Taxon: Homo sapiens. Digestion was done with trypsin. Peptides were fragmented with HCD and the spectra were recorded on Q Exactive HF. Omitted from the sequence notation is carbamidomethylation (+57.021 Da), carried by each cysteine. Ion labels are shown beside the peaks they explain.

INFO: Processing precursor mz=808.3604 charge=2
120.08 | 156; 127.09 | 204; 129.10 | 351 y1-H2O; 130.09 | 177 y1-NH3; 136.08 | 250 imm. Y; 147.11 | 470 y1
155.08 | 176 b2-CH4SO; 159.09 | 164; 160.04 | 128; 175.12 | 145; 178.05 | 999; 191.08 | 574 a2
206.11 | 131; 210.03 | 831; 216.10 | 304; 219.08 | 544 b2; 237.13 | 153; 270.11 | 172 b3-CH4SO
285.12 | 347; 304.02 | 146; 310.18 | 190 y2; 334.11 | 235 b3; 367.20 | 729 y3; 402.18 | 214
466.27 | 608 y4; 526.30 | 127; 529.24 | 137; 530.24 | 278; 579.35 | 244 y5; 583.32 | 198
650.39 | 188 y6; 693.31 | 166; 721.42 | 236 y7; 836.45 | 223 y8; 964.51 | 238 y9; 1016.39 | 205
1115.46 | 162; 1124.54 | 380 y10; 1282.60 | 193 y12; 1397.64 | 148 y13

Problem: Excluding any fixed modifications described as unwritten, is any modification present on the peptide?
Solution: Yes. To be listed: oxidation on M1.

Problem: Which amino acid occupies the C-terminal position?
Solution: K = lysine.

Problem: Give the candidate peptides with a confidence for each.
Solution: M[Oxidation]ADGTCQDAAIVGYK (0.99)

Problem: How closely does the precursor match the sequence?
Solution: The calculated m/z comes out at 808.3582, for an error of +2.8 ppm.

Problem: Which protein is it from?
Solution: Profilin-1 (PFN1, P07737), residues 12 to 26.

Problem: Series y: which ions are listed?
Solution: y1, y2, y3, y4, y5, y6, y7, y8, y9, y10, y12 and y13.